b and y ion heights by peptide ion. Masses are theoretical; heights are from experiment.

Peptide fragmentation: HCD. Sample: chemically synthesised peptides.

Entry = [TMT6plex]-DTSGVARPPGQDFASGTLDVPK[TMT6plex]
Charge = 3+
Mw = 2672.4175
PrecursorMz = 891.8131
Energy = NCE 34
| mz | RA | Ion |
| ---: | ---: | ---: |
| 345.197 | 16 | b1 |
| 376.276 | 15 | y1 |
| 446.245 | 5 | b2 |
| 458.756 | 10 | b7++ |
| 473.328 | 92 | y2 |
| 507.283 | 2 | b8++ |
| 533.277 | 2 | b3 |
| 572.397 | 49 | y3 |
| 584.320 | 2 | b10++ |
| 590.298 | 4 | b4 |
| 648.349 | 4 | b11++ |
| 687.424 | 9 | y4 |
| 689.367 | 6 | b5 |
| 705.862 | 65 | b12++ |
| 760.404 | 5 | b6 |
| 779.397 | 6 | b13++ |
| 800.508 | 5 | y5 |
| 814.915 | 10 | b14++ |
| 858.431 | 8 | b15++ |
| 879.467 | 16 | y15++ |
| 886.942 | 7 | b16++ |
| 901.556 | 2 | y6 |
| 916.505 | 8 | b7 |
| 937.466 | 9 | b17++ |
| 957.518 | 2 | y16++ |
| 958.577 | 5 | y7 |
| 993.036 | 3 | y17++ |
| 994.008 | 6 | b18++ |
| 1045.609 | 6 | y8 |
| 1051.521 | 100 | b19++ |
| 1071.081 | 3 | y19++ |
| 1101.055 | 20 | b20++ |
| 1114.597 | 3 | y20++ |
| 1116.646 | 2 | y9 |
| 1165.121 | 10 | y21++ |
| 1263.715 | 12 | y10 |
| 1410.718 | 3 | b12 |

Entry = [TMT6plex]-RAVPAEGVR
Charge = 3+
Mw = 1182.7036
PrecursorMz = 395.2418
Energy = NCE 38
| mz | RA | Ion |
| ---: | ---: | ---: |
| 175.119 | 100 | y1 |
| 193.639 | 75 | b1++ |
| 229.158 | 40 | b2++ |
| 274.187 | 5 | y2 |
| 278.692 | 22 | b3++ |
| 314.674 | 24 | y6++ |
| 327.218 | 26 | b4++ |
| 331.209 | 67 | y3 |
| 362.737 | 31 | b5++ |
| 386.271 | 10 | b1 |
| 427.258 | 56 | b6++ |
| 455.769 | 83 | b7++ |
| 457.308 | 10 | b2 |
| 460.251 | 51 | y4 |
| 531.289 | 80 | y5 |
| 556.377 | 11 | b3 |
| 628.341 | 97 | y6 |
| 724.467 | 3 | b5 |
| 727.410 | 11 | y7 |
| 798.447 | 9 | y8 |
| 853.509 | 7 | b6 |
| 910.531 | 12 | b7 |

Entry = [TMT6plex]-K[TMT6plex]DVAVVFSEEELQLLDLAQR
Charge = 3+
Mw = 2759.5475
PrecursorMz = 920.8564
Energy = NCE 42
| mz | RA | Ion |
| ---: | ---: | ---: |
| 175.119 | 18 | y1 |
| 294.218 | 1 | b1++ |
| 303.178 | 4 | y2 |
| 351.731 | 72 | b2++ |
| 374.215 | 8 | y3 |
| 401.265 | 33 | b3++ |
| 436.784 | 100 | b4++ |
| 486.318 | 89 | b5++ |
| 487.299 | 58 | y4 |
| 535.852 | 48 | b6++ |
| 587.428 | 4 | b1 |
| 602.326 | 11 | y5 |
| 609.387 | 16 | b7++ |
| 652.903 | 9 | b8++ |
| 702.455 | 15 | b2 |
| 715.410 | 13 | y6 |
| 717.424 | 7 | b9++ |
| 781.945 | 8 | b10++ |
| 801.523 | 9 | b3 |
| 828.494 | 13 | y7 |
| 846.466 | 6 | b11++ |
| 872.561 | 21 | b4 |
| 956.552 | 8 | y8 |
| 971.629 | 16 | b5 |
| 1069.636 | 8 | y9 |
| 1070.697 | 10 | b6 |
| 1198.679 | 5 | y10 |
| 1217.766 | 2 | b7 |
| 1327.722 | 4 | y11 |
| 1456.764 | 2 | y12 |
| 1543.796 | 2 | y13 |
| 1690.865 | 1 | y14 |

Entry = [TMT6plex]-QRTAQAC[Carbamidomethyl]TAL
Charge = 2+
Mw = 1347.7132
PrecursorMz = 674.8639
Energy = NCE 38
| mz | RA | Ion |
| ---: | ---: | ---: |
| 132.102 | 11 | y1 |
| 203.139 | 15 | y2 |
| 304.187 | 4 | y3 |
| 358.229 | 5 | b1 |
| 407.740 | 22 | b5++ |
| 443.259 | 15 | b6++ |
| 464.217 | 3 | y4 |
| 523.274 | 84 | b7++ |
| 573.798 | 100 | b8++ |
| 609.317 | 62 | b9++ |
| 615.378 | 3 | b3 |
| 686.415 | 5 | b4 |
| 814.473 | 12 | b5 |
| 885.510 | 10 | b6 |
| 991.499 | 5 | y9 |
| 1045.541 | 9 | b7 |
| 1146.589 | 4 | b8 |
| 1217.626 | 2 | b9 |

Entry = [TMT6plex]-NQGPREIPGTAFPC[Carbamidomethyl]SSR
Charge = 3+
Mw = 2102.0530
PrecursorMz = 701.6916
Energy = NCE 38
| mz | RA | Ion |
| ---: | ---: | ---: |
| 175.119 | 50 | y1 |
| 262.151 | 11 | y2 |
| 303.637 | 17 | y5++ |
| 344.213 | 26 | b1 |
| 349.183 | 14 | y3 |
| 377.171 | 5 | y6++ |
| 391.727 | 41 | b5++ |
| 456.248 | 72 | b6++ |
| 472.272 | 26 | b2 |
| 509.214 | 9 | y4 |
| 512.790 | 29 | b7++ |
| 529.293 | 38 | b3 |
| 540.251 | 13 | y10++ |
| 561.317 | 4 | b8++ |
| 589.828 | 13 | b9++ |
| 606.266 | 72 | y5 |
| 626.346 | 21 | b4 |
| 640.351 | 49 | b10++ |
| 675.870 | 100 | b11++ |
| 749.404 | 55 | b12++ |
| 753.335 | 23 | y6 |
| 787.891 | 7 | y14++ |
| 816.402 | 10 | y15++ |
| 824.372 | 17 | y7 |
| 877.946 | 4 | b14++ |
| 880.431 | 8 | y16++ |
| 911.490 | 3 | b6 |
| 925.420 | 8 | y8 |
| 964.978 | 10 | b16++ |
| 982.441 | 19 | y9 |
| 1024.574 | 5 | b7 |
| 1079.494 | 68 | y10 |
| 1192.578 | 11 | y11 |
| 1279.696 | 2 | b10 |
| 1321.620 | 6 | y12 |
| 1350.733 | 4 | b11 |
| 1497.801 | 3 | b12 |

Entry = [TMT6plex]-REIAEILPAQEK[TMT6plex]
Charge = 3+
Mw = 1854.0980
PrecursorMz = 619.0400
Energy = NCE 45
| mz | RA | Ion |
| ---: | ---: | ---: |
| 193.639 | 3 | b1++ |
| 258.161 | 11 | b2++ |
| 314.703 | 7 | b3++ |
| 350.221 | 17 | b4++ |
| 376.276 | 42 | y1 |
| 386.271 | 10 | b1 |
| 414.742 | 100 | b5++ |
| 471.285 | 14 | b6++ |
| 505.318 | 32 | y2 |
| 514.321 | 2 | y7++ |
| 515.314 | 6 | b2 |
| 527.827 | 3 | b7++ |
| 628.398 | 5 | b3 |
| 633.377 | 27 | y3 |
| 699.435 | 17 | b4 |
| 704.414 | 35 | y4 |
| 801.467 | 44 | y5 |
| 828.478 | 93 | b5 |
| 914.551 | 8 | y6 |
| 941.562 | 17 | b6 |
| 1054.646 | 4 | b7 |

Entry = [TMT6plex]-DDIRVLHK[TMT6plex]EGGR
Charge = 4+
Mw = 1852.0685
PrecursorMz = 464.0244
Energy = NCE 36
| mz | RA | Ion |
| ---: | ---: | ---: |
| 175.119 | 4 | y1 |
| 289.162 | 4 | y3 |
| 345.197 | 5 | b1 |
| 365.208 | 2 | b4++ |
| 388.235 | 9 | y5++ |
| 418.204 | 1 | y4 |
| 427.596 | 1 | y9+++ |
| 456.764 | 7 | y6++ |
| 460.224 | 54 | b2 |
| 465.291 | 100 | y10+++ |
| 503.633 | 2 | y11+++ |
| 513.306 | 5 | y7++ |
| 560.326 | 2 | b11+++ |
| 562.841 | 7 | y8++ |
| 573.308 | 1 | b3 |

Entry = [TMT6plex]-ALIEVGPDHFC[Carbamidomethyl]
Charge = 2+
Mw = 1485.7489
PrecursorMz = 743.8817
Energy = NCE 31
| mz | RA | Ion |
| ---: | ---: | ---: |
| 179.048 | 14 | y1 |
| 301.207 | 10 | b1 |
| 326.117 | 20 | y2 |
| 414.291 | 16 | b2 |
| 463.176 | 27 | y3 |
| 527.375 | 22 | b3 |
| 581.327 | 89 | b9++ |
| 654.861 | 25 | b10++ |
| 656.418 | 49 | b4 |
| 675.255 | 13 | y5 |
| 732.277 | 21 | y6 |
| 755.486 | 46 | b5 |
| 812.508 | 44 | b6 |
| 831.345 | 14 | y7 |
| 1024.588 | 100 | b8 |
| 1161.646 | 10 | b9 |

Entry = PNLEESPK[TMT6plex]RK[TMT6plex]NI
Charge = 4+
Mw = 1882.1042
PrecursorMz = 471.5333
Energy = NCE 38
| mz | RA | Ion |
| ---: | ---: | ---: |
| 212.103 | 21 | b2 |
| 325.187 | 1 | b3 |
| 380.256 | 1 | y4++ |
| 405.276 | 3 | y6+++ |
| 434.287 | 20 | y7+++ |
| 477.301 | 25 | y8+++ |
| 520.315 | 34 | y9+++ |
| 546.663 | 2 | b10+++ |
| 558.010 | 60 | y10+++ |
| 584.677 | 12 | b11+++ |
| 596.024 | 100 | y11+++ |
| 603.403 | 2 | y3 |
| 607.411 | 2 | y6++ |
| 650.927 | 3 | y7++ |
| 715.448 | 5 | y8++ |
| 779.969 | 10 | y9++ |

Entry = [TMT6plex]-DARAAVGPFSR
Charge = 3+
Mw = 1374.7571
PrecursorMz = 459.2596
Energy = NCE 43
| mz | RA | Ion |
| ---: | ---: | ---: |
| 175.119 | 75 | y1 |
| 253.640 | 12 | y4++ |
| 262.151 | 15 | y2 |
| 286.671 | 34 | b3++ |
| 322.190 | 9 | b4++ |
| 345.197 | 68 | b1 |
| 357.708 | 29 | b5++ |
| 407.243 | 13 | b6++ |
| 409.219 | 22 | y3 |
| 416.234 | 20 | b2 |
| 435.753 | 100 | b7++ |
| 480.772 | 3 | y9++ |
| 484.280 | 19 | b8++ |
| 506.272 | 25 | y4 |
| 516.291 | 65 | y10++ |
| 557.814 | 6 | b9++ |
| 563.294 | 72 | y5 |
| 601.330 | 4 | b10++ |
| 662.362 | 21 | y6 |
| 733.399 | 18 | y7 |
| 804.436 | 23 | y8 |
| 813.478 | 2 | b6 |
| 870.500 | 4 | b7 |

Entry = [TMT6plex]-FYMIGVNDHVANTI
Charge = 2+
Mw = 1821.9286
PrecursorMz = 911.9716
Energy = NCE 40
| mz | RA | Ion |
| ---: | ---: | ---: |
| 132.102 | 1 | y1 |
| 233.150 | 2 | y2 |
| 377.239 | 40 | b1 |
| 540.302 | 63 | b2 |
| 653.826 | 28 | b9++ |
| 671.342 | 100 | b3 |
| 703.360 | 3 | b10++ |
| 784.427 | 67 | b4 |
| 841.448 | 89 | b5 |
| 940.516 | 30 | b6 |
| 1054.559 | 16 | b7 |
| 1169.586 | 78 | b8 |

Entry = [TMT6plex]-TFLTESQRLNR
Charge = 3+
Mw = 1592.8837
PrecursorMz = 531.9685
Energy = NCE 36
| mz | RA | Ion |
| ---: | ---: | ---: |
| 175.119 | 97 | y1 |
| 279.677 | 4 | y4++ |
| 289.162 | 15 | y2 |
| 331.218 | 26 | b1 |
| 343.706 | 7 | y5++ |
| 387.222 | 100 | y6++ |
| 402.246 | 31 | y3 |
| 451.744 | 7 | y7++ |
| 478.286 | 97 | b2 |
| 502.268 | 9 | y8++ |
| 558.810 | 11 | y9++ |
| 591.370 | 78 | b3 |
| 596.830 | 19 | b8++ |
| 632.344 | 31 | y10++ |
| 653.372 | 11 | b9++ |
| 692.418 | 42 | b4 |
| 710.393 | 57 | b10++ |
| 773.438 | 5 | y6 |
| 821.461 | 42 | b5 |
| 902.480 | 3 | y7 |
| 908.493 | 9 | b6 |
| 1003.528 | 4 | y8 |
| 1036.551 | 3 | b7 |
| 1116.612 | 1 | y9 |

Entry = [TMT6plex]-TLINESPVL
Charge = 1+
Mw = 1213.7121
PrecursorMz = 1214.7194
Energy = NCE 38
| mz | RA | Ion |
| ---: | ---: | ---: |
| 231.170 | 1 | y2 |
| 328.223 | 6 | y3 |
| 331.218 | 72 | b1 |
| 415.255 | 2 | y4 |
| 444.302 | 100 | b2 |
| 557.386 | 51 | b3 |
| 671.429 | 49 | b4 |
| 800.472 | 49 | b5 |
| 887.504 | 23 | b6 |
| 984.556 | 1 | b7 |
| 1083.625 | 3 | b8 |

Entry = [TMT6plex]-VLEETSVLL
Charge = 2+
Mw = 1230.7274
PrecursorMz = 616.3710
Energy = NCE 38
| mz | RA | Ion |
| ---: | ---: | ---: |
| 132.102 | 11 | y1 |
| 245.186 | 49 | y2 |
| 329.239 | 16 | b1 |
| 344.254 | 5 | y3 |
| 442.323 | 29 | b2 |
| 571.365 | 55 | b3 |
| 700.408 | 48 | b4 |
| 801.456 | 31 | b5 |
| 888.488 | 100 | b6 |
| 987.556 | 25 | b7 |